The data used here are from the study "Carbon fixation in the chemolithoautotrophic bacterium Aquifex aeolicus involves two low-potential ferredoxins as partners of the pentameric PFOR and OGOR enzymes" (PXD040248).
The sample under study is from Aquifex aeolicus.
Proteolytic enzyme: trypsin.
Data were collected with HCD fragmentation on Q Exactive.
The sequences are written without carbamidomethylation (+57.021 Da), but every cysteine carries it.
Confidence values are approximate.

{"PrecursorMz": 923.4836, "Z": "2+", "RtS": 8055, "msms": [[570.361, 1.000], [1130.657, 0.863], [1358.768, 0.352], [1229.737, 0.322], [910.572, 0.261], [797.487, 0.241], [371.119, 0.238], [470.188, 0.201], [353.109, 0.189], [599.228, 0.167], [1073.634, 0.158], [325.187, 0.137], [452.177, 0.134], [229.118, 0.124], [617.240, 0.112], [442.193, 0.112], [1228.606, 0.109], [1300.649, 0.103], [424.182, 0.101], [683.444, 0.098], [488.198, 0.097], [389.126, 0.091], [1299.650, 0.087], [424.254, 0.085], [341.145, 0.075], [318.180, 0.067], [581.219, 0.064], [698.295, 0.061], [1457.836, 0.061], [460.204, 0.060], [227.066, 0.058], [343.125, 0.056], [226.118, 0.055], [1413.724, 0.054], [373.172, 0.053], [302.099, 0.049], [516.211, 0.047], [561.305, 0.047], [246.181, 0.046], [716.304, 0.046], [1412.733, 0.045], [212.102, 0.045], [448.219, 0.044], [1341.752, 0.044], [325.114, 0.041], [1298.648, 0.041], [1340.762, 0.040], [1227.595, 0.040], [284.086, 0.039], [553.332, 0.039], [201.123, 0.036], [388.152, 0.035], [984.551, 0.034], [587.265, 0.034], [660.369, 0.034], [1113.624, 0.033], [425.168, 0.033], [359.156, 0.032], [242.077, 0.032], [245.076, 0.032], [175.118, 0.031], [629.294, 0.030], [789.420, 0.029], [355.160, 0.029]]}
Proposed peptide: EDGSVEVGYINIPNLVK
P(correct): 0.99
PTMs: none
Formula: C82H132N20O28
Calculated monoisotopic mass: 1844.9520 Da
Mass error: +0.4 ppm
Share of listed intensity explained: 71%
Bond coverage: 12 of 16
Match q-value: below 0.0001
Source protein: Uncharacterized protein aq_1800 (aq_1800, O67669)
Taxon: Aquifex aeolicus
Neutral mass: 1844.953 Da
Residues whose order the peaks leave open: E1-D2, P13-L15, V16-K17
Peak labels: 201.123 [int(VE-28)], 212.102 [int(PN)], 227.066 [b2-18], 229.118 [int(VE)], 245.076 [b2], 246.181 [y2], 284.086 [b3-18], 302.099 [b3], 325.187 [int(NIP)], 359.156 [int(DGSV)], 371.119 [b4-18], 373.172 [int(GSVE)], 389.126 [b4], 424.254 [int(PNLV)], 448.219 [int(GYIN)], 460.204 [a5], 470.188 [b5-18], 488.198 [b5], 553.332 [y5-17], 570.361 [y5], 599.228 [b6-18], 617.240 [b6], 683.444 [y6], 698.295 [b7-18], 716.304 [b7], 797.487 [y7], 910.572 [y8], 1073.634 [y9], 1113.624 [y10-17], 1130.657 [y10], 1340.762 [y12-18], 1341.752 [y12-17], 1358.768 [y12], 1457.836 [y13]